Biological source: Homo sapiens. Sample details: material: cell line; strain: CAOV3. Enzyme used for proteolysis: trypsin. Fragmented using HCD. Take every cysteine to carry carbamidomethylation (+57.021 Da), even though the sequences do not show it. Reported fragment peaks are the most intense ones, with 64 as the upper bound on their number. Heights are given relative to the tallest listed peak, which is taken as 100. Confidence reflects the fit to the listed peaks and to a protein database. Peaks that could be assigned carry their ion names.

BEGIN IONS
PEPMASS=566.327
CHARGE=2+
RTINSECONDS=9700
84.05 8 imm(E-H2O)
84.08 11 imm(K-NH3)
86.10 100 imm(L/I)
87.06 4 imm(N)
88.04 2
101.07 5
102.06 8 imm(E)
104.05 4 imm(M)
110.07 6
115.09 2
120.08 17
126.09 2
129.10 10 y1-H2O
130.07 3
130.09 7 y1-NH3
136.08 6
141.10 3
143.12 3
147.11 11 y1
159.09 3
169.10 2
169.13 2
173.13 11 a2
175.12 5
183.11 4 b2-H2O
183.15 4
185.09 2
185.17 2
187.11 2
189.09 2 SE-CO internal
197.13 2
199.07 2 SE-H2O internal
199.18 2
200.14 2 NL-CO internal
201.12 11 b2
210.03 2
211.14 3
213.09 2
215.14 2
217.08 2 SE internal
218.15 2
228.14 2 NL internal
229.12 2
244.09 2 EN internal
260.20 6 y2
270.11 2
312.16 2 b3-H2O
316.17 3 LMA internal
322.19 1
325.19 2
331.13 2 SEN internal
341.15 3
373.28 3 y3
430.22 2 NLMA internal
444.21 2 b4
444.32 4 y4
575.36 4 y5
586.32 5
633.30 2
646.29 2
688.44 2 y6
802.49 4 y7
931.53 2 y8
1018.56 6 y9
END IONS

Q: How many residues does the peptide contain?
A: 10 amino acid residues.

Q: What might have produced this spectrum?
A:
  ISENLMAIIK, 99%

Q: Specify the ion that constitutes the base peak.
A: The peak at m/z 86.10 belongs to imm(L/I), i.e. the immonium ion of leucine or isoleucine.

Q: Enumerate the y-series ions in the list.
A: y1, y2, y3, y4, y5, y6, y7, y8 and y9.

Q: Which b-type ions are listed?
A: b2 and b4.

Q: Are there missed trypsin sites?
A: None.